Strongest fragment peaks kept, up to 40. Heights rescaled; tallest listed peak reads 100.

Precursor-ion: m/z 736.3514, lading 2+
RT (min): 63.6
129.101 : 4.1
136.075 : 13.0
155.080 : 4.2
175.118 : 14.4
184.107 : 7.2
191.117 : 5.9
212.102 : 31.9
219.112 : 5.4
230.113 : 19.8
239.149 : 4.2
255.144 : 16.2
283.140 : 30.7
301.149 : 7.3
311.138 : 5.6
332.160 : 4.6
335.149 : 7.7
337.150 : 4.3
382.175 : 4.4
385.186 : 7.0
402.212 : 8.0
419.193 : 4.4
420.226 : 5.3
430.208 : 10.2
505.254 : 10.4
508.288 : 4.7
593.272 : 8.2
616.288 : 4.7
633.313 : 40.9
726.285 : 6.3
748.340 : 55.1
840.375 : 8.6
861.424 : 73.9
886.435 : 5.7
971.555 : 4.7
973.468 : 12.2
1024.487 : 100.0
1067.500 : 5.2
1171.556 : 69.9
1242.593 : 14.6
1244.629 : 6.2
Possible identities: {"AGTAFYIDQC(+57.02)AVR": "99%"}
PTMs: carbamidomethylation on C10; Elemental formula: C64H98N18O20S; Theoretical neutral mass: 1470.6925 Da; Precursor mass error: -2.9 ppm; Backbone bonds with an ion: 8 of 12; From protein: von Willebrand factor A domain-containing protein 8 (VWA8, A3KMH1); Taxon: Homo sapiens; Measured neutral mass: 1470.688 Da
Fragment matches: Imm-Y = 136.075, y1 = 175.118, AF-CO internal = 191.117, b3-H2O = 212.102, AF internal = 219.112, b3 = 230.113, b4-H2O = 283.140, b4 = 301.149, FY internal = 311.138, AFY internal = 382.175, b5-H2O = 430.208, y4 = 505.254, b6-H2O = 593.272, y5-NH3 = 616.288, y5 = 633.313, y6 = 748.340, y7 = 861.424, y8 = 1024.487, y9 = 1171.556, y10 = 1242.593

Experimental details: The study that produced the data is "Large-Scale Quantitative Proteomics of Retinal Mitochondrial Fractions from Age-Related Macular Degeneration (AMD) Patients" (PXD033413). Sample from Homo sapiens. Conditions of this sample: material: retinal pigment epithelium, organelle-enriched fraction; clinical group: early AMD (Minnesota Grading System stage 2). The peptides result from digestion with trypsin. MS instrument: Orbitrap Fusion Lumos.